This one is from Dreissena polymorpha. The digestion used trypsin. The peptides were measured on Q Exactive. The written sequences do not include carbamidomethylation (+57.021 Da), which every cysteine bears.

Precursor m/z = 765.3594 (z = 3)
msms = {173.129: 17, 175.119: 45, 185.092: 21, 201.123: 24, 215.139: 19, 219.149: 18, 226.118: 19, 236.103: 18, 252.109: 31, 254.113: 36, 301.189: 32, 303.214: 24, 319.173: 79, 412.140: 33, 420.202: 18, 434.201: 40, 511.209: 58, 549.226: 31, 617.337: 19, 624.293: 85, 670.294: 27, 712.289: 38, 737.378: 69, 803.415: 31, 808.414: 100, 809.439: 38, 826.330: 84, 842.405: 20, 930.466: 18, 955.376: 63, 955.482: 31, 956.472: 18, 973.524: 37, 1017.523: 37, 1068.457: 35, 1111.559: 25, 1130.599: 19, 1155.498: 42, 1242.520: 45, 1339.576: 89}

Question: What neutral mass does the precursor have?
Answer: 2293.056 Da, found by subtracting 1.00728 from the m/z and multiplying the difference by 3.

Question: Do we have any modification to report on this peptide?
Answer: No, nothing to report.

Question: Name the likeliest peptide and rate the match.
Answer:
* NHCVLIAFPSSLENYDDSGR	90%

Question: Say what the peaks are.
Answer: b_7 808.414; y_12 1339.576; b_5 624.293; y_7 826.330; y_3 319.173; b_6 737.378; y_8 955.376; b_4 511.209; y_1 175.119; y_11 1242.520; y_10 1155.498; y_4 434.201; y_6 712.289; y_9 1068.457; b_3 412.140; b_2 252.109; b_8 955.482; y_5 549.226; y_12(2+) 670.294; SL internal 201.123; PS internal 185.092; SL-CO internal 173.129

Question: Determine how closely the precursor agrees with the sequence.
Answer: The deviation from the calculated m/z of 765.3551 is +5.7 ppm.

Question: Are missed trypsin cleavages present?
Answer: No site was missed.

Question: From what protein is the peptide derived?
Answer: RNA-binding protein 15 (DPMN_004839, A0A9D4MTE4), residues 624 to 643.